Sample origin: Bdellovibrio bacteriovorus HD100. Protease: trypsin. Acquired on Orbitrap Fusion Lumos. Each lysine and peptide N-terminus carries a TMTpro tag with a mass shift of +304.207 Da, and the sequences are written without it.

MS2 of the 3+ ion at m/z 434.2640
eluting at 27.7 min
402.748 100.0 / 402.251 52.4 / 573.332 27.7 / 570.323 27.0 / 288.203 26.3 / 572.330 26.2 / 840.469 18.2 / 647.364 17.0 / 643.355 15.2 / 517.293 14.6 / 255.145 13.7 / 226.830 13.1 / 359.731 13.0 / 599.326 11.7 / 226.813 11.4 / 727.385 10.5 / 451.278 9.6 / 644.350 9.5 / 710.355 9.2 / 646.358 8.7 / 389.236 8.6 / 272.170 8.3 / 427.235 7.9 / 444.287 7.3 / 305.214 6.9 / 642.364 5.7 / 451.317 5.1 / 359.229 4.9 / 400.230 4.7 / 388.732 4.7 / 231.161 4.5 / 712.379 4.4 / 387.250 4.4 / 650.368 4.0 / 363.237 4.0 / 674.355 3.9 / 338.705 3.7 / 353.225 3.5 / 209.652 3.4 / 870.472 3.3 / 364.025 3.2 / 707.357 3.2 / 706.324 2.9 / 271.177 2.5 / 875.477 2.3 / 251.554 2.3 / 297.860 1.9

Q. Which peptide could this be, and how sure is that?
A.
#1 RLQAQQPR, probability 99%

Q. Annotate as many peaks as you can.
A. 231.161 b1²⁺, 255.145 y2-NH3, 272.170 y2, 305.214 intact tag, 387.250 b4²⁺, 400.230 y3, 451.278 b5²⁺, 599.326 y5, 710.355 y6-NH3, 727.385 y6, 840.469 y7

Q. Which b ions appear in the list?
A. b1, b4 and b5.

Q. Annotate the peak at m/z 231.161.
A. Ion b1²⁺ is the peak at m/z 231.161: the first residue (R), charge 2+.

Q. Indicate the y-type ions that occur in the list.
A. y2, y3, y5, y6 and y7.

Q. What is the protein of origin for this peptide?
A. Sulfatase N-terminal domain-containing protein (Bd0476, Q6MQJ0), residues 437 to 444.